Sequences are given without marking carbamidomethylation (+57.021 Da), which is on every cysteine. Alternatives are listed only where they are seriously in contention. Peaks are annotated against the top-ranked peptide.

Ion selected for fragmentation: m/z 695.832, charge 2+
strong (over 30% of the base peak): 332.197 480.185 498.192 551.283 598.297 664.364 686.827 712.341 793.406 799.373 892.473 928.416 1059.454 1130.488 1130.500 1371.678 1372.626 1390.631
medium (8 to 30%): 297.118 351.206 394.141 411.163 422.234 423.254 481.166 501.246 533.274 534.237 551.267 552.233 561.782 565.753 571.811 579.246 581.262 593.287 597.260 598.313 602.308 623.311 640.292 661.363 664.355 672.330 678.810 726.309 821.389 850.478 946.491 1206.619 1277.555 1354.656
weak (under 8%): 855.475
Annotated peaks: y3 = 501.246 | y4 = 598.297 | y5 = 712.341 | y6 = 799.373 | y7 = 928.416 | y8 = 1059.454 | y9 = 1130.488 | y9++ = 565.753 | y10 = 1277.555 | b3 = 332.197 | precursor-H2O++ = 686.827
Candidates, best first:
  IFAMESNPYYR | 99%
Mods: none
Bonds covered: 8 of 10
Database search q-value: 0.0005
Precursor neutral mass: 1389.649 Da

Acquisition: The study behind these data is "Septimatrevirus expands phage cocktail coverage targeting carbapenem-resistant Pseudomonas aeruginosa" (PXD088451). Proteins were subjected to digestion with trypsin. Which instrument? timsTOF HT.